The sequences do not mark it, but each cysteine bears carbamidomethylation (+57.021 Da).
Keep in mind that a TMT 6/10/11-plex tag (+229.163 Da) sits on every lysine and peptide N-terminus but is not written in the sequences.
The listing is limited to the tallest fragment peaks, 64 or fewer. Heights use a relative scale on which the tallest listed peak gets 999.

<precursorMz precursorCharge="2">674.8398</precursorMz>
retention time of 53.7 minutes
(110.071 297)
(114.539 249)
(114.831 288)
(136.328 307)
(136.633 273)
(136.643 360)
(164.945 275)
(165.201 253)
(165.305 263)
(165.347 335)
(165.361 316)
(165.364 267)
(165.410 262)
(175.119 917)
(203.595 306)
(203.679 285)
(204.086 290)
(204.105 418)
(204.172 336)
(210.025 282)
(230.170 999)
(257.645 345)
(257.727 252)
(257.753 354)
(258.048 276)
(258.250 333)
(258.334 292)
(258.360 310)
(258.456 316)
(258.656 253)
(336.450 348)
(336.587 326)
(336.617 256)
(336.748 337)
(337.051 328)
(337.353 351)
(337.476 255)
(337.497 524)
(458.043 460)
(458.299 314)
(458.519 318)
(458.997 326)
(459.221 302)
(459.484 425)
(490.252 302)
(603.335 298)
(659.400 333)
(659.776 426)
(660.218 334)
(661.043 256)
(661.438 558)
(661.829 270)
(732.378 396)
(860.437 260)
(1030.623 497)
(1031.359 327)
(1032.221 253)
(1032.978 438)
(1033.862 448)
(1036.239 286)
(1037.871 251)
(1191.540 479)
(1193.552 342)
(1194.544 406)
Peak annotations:
m/z 175.119: y1
m/z 230.170: whole tag
m/z 490.252: b2
m/z 603.335: b3
m/z 732.378: b4
m/z 860.437: b5
What it could be:
* MELEQANER (90%)
Elemental formula: C52[13C]4H94N15[15N]O20S
Precursor mass error: -0.4 ppm
Matched intensity: 14%
Protein's organism: Mus musculus
Precursor neutral mass: 1347.665 Da

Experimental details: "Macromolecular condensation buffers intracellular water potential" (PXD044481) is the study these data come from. The analysed material came from Mus musculus. Conditions of this sample: material: primary lung fibroblasts; tmt channels: control, hypoosmotic, hyperosmotic, low temperature, high temperature (duplicates) mixed in one run. Proteolysis: trypsin. MS instrument: Q Exactive | fragmentation: HCD.